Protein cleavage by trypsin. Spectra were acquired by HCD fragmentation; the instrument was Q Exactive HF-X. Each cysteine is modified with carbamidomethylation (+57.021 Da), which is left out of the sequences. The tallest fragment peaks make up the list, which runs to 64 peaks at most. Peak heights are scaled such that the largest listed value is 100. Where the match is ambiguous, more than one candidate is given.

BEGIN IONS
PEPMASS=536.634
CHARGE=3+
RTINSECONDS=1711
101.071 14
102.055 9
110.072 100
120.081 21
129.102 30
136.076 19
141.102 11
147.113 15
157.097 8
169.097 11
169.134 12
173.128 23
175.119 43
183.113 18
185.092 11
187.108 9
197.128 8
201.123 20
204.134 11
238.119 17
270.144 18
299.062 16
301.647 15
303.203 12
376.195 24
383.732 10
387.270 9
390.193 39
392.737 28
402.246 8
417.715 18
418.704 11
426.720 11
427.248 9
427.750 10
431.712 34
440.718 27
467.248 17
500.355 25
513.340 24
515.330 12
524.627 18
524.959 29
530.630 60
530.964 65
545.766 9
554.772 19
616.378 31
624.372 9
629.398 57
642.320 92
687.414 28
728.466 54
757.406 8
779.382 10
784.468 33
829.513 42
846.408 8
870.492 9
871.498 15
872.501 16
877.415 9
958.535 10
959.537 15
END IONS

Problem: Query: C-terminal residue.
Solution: R = arginine.

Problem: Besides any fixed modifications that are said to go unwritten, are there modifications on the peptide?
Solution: No modification to report.

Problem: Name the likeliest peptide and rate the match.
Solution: RLEAGDHTVELLVR
Chance of being right: 0.99

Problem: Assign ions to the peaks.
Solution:
imm. E: 102.055
imm. H: 110.072
int TV-28: 173.128
y1: 175.119
int TV-18: 183.113
int TV: 201.123
y3: 387.270
b7(2+): 390.193
b8-18(2+): 431.712
b8(2+): 440.718
y4: 500.355
precursor-18(3+): 530.630
precursor-18(3+) iso1: 530.964
b10-18(2+): 545.766
b10(2+): 554.772
y5: 629.398
b6: 642.320
y6: 728.466
b7: 779.382
y7: 829.513

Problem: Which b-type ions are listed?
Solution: b6, b7, b8 and b10.

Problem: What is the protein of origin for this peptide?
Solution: SPARC (sparc.L, Q7SZ40), residues 202 to 215.

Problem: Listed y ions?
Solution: y1, y3, y4, y5, y6 and y7.

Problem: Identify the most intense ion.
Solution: That peak, m/z 110.072, is imm. H: the immonium ion of histidine.